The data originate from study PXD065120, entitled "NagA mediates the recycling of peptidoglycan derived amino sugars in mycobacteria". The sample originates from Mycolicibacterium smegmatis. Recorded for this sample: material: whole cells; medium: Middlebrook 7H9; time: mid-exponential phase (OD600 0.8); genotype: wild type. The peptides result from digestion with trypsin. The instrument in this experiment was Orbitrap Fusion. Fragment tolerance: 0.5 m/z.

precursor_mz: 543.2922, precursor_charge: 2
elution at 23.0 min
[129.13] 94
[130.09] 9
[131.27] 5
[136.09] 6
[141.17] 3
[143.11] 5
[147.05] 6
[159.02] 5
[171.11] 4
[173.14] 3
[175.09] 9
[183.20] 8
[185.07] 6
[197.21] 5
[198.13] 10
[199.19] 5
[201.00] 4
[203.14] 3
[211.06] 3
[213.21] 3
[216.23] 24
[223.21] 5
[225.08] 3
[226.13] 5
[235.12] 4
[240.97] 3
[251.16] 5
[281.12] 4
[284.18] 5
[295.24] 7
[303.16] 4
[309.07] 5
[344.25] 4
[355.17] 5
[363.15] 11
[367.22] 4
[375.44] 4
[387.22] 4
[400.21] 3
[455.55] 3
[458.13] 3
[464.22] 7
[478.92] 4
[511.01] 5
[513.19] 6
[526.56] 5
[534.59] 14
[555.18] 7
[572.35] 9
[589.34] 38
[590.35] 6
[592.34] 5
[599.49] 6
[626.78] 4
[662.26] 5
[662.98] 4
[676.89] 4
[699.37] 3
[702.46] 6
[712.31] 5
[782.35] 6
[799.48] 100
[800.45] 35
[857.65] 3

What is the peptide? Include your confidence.
ASKPLPEGMR
Estimated confidence: near certain

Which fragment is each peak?
141.17,b2-H2O
175.09,y1
363.15,y3
367.22,b4-NH3
534.59,parent-H2O^2
572.35,y5-NH3
589.34,y5
590.35,y5 isotope
702.46,y6
799.48,y7
800.45,y7 isotope

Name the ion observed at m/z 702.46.
m/z 702.46 is labelled y6, which refers to the last 6 residues (LPEGMR), charge 1+.

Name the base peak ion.
m/z 799.48, ion y7, the last 7 residues (PLPEGMR), charge 1+.

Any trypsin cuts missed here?
No missed sites.

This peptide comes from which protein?
asparagine synthase (glutamine-hydrolyzing) (asnB, A0R058), residues 425 to 434.